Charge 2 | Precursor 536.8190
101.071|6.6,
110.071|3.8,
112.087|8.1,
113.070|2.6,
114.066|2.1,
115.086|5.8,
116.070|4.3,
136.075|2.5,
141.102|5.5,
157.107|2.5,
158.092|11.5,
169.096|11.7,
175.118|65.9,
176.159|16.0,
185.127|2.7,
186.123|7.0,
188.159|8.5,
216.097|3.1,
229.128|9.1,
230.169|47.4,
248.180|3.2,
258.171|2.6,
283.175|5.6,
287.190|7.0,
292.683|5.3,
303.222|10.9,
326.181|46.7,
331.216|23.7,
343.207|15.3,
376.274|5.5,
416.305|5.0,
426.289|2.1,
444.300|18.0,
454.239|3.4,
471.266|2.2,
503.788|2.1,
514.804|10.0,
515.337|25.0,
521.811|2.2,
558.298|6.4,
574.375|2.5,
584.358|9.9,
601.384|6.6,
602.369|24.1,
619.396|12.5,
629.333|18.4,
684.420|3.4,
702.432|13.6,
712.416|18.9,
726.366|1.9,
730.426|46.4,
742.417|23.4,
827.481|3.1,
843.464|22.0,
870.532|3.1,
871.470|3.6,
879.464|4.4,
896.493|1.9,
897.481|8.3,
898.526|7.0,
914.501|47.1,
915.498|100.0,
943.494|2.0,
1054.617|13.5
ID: [TMT6plex]-TIASQPAR (almost certain)
Modified residues: a TMT 6/10/11-plex tag on the N-terminus
Molecular formula: C43[13C]4H82N13[15N]O14
Calculated mass: 1071.6239 Da
Mass error: -0.5 ppm
Intensity explained: 60%
Species: Nematostella vectensis
Order taken from the database: none
Annotation:
175.118 y1
230.169 whole tag
326.181 y3-NH3
730.426 b5
515.337 b3
602.369 b4
331.216 b1
742.417 y7
712.416 b5-H2O
629.333 y6
444.300 b2
343.207 y3
702.432 a5
169.096 PA internal
158.092 y1-NH3
303.222 a1
584.358 b4-H2O
229.128 y2-NH3
112.087 Imm-R-NH3
101.071 Imm-Q
558.298 y5
141.102 PA-CO internal
416.305 a2
454.239 y4-NH3
827.481 b6
216.097 SQ internal
185.127 IA internal
574.375 a4
157.107 y1-H2O
471.266 y4
426.289 b2-H2O

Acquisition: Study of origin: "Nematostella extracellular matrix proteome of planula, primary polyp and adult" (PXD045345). This one is from Nematostella vectensis. Experimental condition: material: decellularized mesoglea (extracellular matrix). The proteins underwent trypsin digestion. MS instrument: Q Exactive.